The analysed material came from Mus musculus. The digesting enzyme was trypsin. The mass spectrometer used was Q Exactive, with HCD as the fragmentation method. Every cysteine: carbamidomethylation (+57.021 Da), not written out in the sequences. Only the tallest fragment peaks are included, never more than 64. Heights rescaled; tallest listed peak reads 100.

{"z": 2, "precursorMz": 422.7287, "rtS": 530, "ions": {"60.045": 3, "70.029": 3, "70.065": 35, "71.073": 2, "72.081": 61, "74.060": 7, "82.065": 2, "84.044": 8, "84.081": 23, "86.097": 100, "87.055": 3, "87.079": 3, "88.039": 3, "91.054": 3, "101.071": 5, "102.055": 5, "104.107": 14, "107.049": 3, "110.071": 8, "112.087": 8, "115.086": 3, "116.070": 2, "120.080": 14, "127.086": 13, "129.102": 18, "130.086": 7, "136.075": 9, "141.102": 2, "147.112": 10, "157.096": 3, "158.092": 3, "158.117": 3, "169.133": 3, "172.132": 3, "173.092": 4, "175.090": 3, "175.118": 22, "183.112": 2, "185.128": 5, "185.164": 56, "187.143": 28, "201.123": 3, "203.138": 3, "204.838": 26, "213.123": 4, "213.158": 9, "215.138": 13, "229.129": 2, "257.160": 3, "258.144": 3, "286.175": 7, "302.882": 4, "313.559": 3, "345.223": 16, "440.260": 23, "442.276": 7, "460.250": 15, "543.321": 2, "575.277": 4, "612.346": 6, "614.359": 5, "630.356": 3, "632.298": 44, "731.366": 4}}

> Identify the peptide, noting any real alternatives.
- LVGN(deam)DVAR, probability 0.99

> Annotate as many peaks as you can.
72.081 imm. V, 86.097 imm. L/I, 88.039 imm. D, 112.087 imm. R-NH3, 129.102 internal VG-CO, 157.096 internal VG, 158.092 y(1)-NH3, 175.118 y(1), 185.164 a(2), 213.158 b(2), 229.129 y(2)-NH3, 345.223 y(3), 460.250 y(4), 575.277 y(5), 632.298 y(6), 731.366 y(7)

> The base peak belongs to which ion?
You are looking at imm. L/I at m/z 86.097, which corresponds to the immonium ion of leucine or isoleucine.

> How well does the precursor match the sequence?
The calculated value is m/z 422.7298, and the resulting error is -2.6 ppm.

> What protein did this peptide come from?
Lipoprotein lipase (Lpl, P11152), residues 130 to 137.

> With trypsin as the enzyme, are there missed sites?
Zero missed sites.